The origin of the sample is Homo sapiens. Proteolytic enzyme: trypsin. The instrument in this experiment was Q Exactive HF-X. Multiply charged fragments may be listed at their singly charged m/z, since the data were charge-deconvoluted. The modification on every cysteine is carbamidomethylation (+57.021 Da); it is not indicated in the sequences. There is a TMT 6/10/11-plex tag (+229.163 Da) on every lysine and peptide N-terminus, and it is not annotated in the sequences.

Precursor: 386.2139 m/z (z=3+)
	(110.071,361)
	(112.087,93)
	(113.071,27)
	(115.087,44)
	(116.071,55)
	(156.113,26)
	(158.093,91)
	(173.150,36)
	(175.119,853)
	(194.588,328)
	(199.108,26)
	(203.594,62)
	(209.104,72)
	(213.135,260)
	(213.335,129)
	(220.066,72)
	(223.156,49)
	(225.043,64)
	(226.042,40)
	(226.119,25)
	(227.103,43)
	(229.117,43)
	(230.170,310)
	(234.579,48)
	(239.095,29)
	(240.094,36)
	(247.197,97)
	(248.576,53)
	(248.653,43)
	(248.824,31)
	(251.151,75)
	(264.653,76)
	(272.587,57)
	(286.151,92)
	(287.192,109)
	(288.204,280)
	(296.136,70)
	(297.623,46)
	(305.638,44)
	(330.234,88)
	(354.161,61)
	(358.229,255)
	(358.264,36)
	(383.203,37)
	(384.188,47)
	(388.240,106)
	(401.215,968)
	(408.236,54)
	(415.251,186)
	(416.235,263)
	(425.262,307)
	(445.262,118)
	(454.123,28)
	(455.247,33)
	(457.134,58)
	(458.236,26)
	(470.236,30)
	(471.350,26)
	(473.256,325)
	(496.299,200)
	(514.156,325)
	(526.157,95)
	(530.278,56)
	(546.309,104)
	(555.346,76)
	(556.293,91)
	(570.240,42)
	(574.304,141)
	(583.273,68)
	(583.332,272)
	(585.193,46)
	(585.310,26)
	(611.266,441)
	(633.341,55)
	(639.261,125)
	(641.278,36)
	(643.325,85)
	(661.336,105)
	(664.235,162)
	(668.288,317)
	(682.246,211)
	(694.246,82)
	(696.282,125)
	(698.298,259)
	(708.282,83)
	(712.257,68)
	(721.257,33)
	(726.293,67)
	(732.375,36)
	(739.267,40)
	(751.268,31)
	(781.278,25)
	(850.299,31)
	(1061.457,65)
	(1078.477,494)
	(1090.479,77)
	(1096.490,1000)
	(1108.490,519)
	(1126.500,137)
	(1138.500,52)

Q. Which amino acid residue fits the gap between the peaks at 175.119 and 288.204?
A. The gap equals 113.085 and corresponds to leucine or isoleucine (L/I), which has a residue mass of 113.084.

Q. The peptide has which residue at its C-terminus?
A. Arginine, R.

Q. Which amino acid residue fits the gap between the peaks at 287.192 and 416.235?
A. A difference of 129.043 is observed; it matches glutamate (E), residue mass 129.043.

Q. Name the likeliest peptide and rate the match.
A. GEGTSAHLR [confident]

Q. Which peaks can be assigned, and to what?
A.
175.119: y1
288.204: y2
425.262: y3
213.135: y3 2+
496.299: y4
248.653: y4 2+
583.332: y5
287.192: b1
416.235: b2
473.256: b3
574.304: b4
661.336: b5
732.375: b6
158.093: y1-NH3
408.236: y3-NH3
455.247: b3-H2O
556.293: b4-H2O
643.325: b5-H2O
388.240: a2
445.262: a3
546.309: a4
633.341: a5
296.136: int. SAH
110.071: immonium H
112.087: immonium R-NH3
230.170: tag ion

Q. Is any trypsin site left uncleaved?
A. None were missed.

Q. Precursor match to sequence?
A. The computed m/z is 386.2139; the error is therefore 0.0 ppm.

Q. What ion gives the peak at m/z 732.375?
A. Ion: b6. m/z: 732.375. Corresponds to the first 6 residues (GEGTSA), charge 1+.